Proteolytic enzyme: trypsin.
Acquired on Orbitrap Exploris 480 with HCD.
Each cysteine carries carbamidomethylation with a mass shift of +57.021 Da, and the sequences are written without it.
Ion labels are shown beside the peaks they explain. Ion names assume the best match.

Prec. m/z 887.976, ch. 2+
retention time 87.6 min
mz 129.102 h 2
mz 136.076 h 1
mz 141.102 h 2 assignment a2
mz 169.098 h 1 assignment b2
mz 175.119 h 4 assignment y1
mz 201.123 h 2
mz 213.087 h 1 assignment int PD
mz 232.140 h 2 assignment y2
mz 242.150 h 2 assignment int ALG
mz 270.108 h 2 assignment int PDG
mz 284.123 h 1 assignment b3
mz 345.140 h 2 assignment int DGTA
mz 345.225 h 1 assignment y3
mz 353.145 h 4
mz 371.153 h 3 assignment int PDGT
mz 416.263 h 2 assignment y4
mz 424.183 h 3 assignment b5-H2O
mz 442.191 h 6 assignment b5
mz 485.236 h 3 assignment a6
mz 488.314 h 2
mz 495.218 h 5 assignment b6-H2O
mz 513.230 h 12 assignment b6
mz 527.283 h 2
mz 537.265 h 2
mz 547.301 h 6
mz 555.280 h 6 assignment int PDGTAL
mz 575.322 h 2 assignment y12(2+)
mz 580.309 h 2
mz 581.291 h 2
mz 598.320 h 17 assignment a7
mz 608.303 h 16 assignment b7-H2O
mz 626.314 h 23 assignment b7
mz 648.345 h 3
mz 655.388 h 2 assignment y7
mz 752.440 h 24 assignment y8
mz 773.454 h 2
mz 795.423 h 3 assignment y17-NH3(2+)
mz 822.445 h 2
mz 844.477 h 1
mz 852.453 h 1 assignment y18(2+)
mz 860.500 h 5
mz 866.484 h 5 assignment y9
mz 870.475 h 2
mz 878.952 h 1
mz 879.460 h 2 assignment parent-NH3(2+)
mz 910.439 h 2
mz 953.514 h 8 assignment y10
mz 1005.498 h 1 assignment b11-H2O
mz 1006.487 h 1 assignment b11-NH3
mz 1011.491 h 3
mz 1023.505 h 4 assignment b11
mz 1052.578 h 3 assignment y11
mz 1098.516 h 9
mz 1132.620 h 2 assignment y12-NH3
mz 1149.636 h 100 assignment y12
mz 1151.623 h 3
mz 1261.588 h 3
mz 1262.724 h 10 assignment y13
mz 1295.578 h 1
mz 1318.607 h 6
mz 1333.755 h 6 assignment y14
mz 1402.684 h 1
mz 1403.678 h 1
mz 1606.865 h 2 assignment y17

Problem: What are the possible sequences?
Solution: APDGTALPVSNPPAAALGR, confident
Apparently also in the isolation window: ISEQGYSTDFTPQFR, charge 2, m/z 888.42; its peaks: b2 201.123, y4 547.301, y5 648.345, y7 910.439, y8 1011.491, y9 1098.516, y10 1261.588, y11 1318.607